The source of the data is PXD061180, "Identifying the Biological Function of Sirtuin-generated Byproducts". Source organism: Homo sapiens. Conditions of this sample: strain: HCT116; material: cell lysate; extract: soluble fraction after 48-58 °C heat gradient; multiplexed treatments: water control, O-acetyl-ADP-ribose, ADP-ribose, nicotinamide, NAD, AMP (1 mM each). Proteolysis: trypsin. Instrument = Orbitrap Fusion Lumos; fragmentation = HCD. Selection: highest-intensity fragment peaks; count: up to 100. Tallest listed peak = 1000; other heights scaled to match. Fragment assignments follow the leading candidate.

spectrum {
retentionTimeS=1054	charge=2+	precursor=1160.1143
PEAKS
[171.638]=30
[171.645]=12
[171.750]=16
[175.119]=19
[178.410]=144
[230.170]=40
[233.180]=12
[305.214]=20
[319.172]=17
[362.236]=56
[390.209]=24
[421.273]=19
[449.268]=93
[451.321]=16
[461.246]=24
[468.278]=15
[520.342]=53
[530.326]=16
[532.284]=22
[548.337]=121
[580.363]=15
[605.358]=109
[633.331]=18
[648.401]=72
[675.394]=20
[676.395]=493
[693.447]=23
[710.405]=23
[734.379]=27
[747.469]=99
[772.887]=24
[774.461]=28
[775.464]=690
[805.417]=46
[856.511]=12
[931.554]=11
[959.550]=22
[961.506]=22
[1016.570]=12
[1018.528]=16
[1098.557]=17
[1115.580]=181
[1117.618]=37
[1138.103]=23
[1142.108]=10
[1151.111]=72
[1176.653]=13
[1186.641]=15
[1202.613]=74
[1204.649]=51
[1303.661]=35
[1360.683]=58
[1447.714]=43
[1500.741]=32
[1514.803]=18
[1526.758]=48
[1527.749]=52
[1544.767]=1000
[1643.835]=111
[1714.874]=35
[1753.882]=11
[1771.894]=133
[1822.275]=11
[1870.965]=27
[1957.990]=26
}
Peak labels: y1 at 175.12; intact tag at 305.21; y3 at 319.17; b1 at 362.24; y4 at 390.21; a2 at 421.27; b2 at 449.27; y5 at 461.25; a3 at 520.34; b3-H2O at 530.33; y6 at 532.28; b3 at 548.34; b4 at 605.36; y7 at 633.33; a5 at 648.40; b5 at 676.40; y8 at 734.38; a6 at 747.47; y18^2 at 772.89; b6 at 775.46; y9 at 805.42; a8 at 931.55; b8 at 959.55; y11 at 961.51; b9 at 1016.57; y12 at 1018.53; y13-NH3 at 1098.56; y13 at 1115.58; b10 at 1117.62; prec-H2O^2 at 1151.11; a11 at 1176.65; b11-H2O at 1186.64; y14 at 1202.61; b11 at 1204.65; y15 at 1303.66; y16 at 1360.68; y17 at 1447.71; b15 at 1514.80; y18-H2O at 1526.76; y18-NH3 at 1527.75; y18 at 1544.77; y19 at 1643.84; y20 at 1714.87; y21-H2O at 1753.88; y21 at 1771.89; y22 at 1870.97; y23 at 1957.99
Best match: [TMTpro]-GSVGAVPSGTSPGGVATTAAAGSR - 0.99
Chemical formula: C90[13C]7H164N28[15N]2O35
Calculated monoisotopic mass: 2318.2151 Da
Bonds covered: 21 of 23
Order taken from the database: G14-V15, G22-S23